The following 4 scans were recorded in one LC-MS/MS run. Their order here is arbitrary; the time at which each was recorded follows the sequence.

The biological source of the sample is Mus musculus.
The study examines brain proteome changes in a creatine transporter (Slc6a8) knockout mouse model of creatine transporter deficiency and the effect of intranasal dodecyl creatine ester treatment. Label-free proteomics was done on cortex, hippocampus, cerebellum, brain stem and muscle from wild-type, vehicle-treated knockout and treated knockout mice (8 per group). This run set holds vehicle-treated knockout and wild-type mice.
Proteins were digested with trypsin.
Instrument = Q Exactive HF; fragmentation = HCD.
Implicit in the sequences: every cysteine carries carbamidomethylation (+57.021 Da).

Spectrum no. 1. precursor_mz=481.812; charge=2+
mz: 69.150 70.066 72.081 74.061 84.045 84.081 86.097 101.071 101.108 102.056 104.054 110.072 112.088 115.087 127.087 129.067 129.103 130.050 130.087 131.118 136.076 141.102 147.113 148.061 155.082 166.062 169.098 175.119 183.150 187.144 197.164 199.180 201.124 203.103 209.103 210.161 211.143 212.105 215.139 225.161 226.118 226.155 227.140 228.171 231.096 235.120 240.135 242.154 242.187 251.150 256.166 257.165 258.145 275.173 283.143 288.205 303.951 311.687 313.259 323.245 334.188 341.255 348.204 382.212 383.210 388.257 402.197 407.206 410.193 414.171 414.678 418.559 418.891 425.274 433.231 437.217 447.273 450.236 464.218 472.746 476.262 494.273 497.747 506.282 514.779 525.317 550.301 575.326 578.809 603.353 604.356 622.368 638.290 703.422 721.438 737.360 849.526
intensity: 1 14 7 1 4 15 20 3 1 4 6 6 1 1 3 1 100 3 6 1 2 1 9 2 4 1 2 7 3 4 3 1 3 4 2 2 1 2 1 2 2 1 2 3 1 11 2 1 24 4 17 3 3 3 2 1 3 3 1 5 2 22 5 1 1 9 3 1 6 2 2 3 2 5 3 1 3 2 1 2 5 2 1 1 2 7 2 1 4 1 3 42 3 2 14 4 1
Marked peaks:
70.066	imm(P)
72.081	imm(V)
84.045	imm(Q-NH3)
84.081	imm(K-NH3)
86.097	imm(L/I)
101.071	imm(Q)
101.108	imm(K)
110.072	imm(H)
129.103	y1-H2O
130.087	y1-NH3
147.113	y1
211.143	b4-NH3²⁺
225.161	b2-NH3
242.187	b2
258.145	y2-NH3
275.173	y2
311.687	y5²⁺
313.259	a3
323.245	b3-H2O
334.188	internal-VPH
341.255	b3
348.204	internal-PHL
388.257	y3
425.274	y7²⁺
447.273	internal-VPHL
476.262	internal-PHLQ
525.317	y4
622.368	y5
721.438	y6
849.526	y7
ID: LKVPHLQK - near certain, 99%
Retention time: 20.3 min

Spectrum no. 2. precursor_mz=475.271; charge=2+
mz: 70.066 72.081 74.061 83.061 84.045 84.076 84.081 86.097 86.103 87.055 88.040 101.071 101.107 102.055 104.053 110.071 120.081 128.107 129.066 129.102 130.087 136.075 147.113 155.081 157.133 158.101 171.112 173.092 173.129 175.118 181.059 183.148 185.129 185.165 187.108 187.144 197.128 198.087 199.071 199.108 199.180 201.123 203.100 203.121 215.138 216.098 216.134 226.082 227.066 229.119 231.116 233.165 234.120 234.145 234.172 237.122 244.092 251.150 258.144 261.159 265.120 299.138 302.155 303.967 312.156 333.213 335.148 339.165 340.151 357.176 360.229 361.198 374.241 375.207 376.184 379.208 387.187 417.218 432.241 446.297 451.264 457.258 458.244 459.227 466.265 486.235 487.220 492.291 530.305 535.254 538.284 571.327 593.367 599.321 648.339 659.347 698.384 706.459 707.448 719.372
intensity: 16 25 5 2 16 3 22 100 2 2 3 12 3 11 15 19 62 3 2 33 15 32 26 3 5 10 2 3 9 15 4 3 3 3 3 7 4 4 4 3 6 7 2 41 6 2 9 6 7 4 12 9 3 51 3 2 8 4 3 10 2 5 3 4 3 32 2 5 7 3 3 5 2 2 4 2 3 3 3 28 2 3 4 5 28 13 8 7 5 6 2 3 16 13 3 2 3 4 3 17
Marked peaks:
72.081	imm(V)
84.045	imm(Q-NH3)
84.081	imm(K-NH3)
86.097	imm(L/I)
88.040	imm(D)
101.071	a1
101.107	imm(K)
120.081	imm(F)
129.102	y1-H2O
130.087	y1-NH3
147.113	y1
187.108	internal-VS
201.123	internal-DL-CO
215.138	y4-NH3²⁺
216.098	a2
216.134	y2-H2O
226.082	b2-H2O
227.066	b2-NH3
229.119	internal-DL
233.165	internal-LF-CO
234.145	y2
244.092	b2
261.159	internal-LF
333.213	y3
339.165	b3-H2O
340.151	b3-NH3
357.176	b3
360.229	internal-FIV
374.241	internal-LFI
376.184	internal-DLF
446.297	y4
466.265	parent-H2O²⁺
486.235	b4-H2O
487.220	b4-NH3
593.367	y5
599.321	b5-H2O
698.384	b6-H2O
ID: QDLFIVSK - near certain, 99%
Likely interfering peptide: HLQIIYEINQR/3 at m/z 476.27, with y1 175.118, b2 251.150, b3 379.208, y3 417.218, b4 492.291, y4 530.305, y5 659.347
Retention time: 50.3 min

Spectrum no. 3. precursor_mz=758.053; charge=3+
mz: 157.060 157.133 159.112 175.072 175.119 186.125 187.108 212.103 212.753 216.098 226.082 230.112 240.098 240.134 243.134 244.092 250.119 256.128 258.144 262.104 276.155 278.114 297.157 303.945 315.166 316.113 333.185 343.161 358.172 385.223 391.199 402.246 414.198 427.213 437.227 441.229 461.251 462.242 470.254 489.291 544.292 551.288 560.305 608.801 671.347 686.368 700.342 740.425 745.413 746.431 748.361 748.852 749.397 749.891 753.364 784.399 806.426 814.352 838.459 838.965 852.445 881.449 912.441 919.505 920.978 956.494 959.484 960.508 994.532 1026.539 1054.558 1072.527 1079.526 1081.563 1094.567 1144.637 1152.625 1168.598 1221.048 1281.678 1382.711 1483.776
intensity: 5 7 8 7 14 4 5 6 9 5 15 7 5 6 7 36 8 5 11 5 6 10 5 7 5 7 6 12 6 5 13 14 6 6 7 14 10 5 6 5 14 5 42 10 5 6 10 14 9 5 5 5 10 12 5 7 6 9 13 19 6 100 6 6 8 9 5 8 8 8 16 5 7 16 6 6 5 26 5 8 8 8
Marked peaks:
157.060	b2-H2O
175.072	b2
186.125	y2-H2O
187.108	y2-NH3
212.103	internal-TQ-H2O
230.112	internal-TQ
244.092	b3-H2O
258.144	y3-NH3
262.104	b3
343.161	b4-H2O
358.172	internal-TQQ
414.198	b5-H2O
441.229	y9²⁺
560.305	y6
784.399	y8
806.426	y16²⁺
881.449	y9
920.978	y18²⁺
956.494	y19²⁺
994.532	y10
1081.563	y11
1168.598	y12
1281.678	y13
1483.776	y15
ID: SSSVATQQTTLSSIPSHPSTAGK - near certain, 99%
Retention time: 32.8 min

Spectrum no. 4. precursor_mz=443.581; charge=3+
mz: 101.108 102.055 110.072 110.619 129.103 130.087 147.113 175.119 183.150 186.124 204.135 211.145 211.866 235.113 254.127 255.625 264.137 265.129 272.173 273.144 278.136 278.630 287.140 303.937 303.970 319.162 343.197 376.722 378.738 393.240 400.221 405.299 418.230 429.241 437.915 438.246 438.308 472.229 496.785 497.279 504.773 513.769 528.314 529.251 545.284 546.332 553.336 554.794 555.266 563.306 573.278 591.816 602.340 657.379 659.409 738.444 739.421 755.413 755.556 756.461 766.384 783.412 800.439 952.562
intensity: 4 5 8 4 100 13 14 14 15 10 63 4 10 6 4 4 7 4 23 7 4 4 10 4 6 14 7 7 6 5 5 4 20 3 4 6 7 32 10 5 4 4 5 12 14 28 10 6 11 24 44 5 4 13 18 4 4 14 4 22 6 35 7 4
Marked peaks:
101.108	imm(K)
129.103	y1-H2O
130.087	y1-NH3
147.113	y1
183.150	internal-PI-CO
186.124	y2-H2O
204.135	y2
211.145	internal-PI
254.127	b2-NH3
278.136	b5-H2O²⁺
278.630	b5-NH3²⁺
287.140	b5²⁺
319.162	y3
343.197	internal-KVD
378.738	y7²⁺
400.221	y4-H2O
418.230	y4
438.308	internal-PIKV
472.229	b4
496.785	b9-H2O²⁺
497.279	b9-NH3²⁺
528.314	y5-H2O
545.284	a5
546.332	y5
553.336	internal-PIKVD
554.794	b10-NH3²⁺
555.266	b5-H2O
563.306	b10²⁺
573.278	b5
591.816	b11²⁺
659.409	y6
755.413	a7
756.461	y7
766.384	b7-NH3
783.412	b7
ID: NRSNTPIKVDGK - near certain, 99%
Retention time: 11.4 min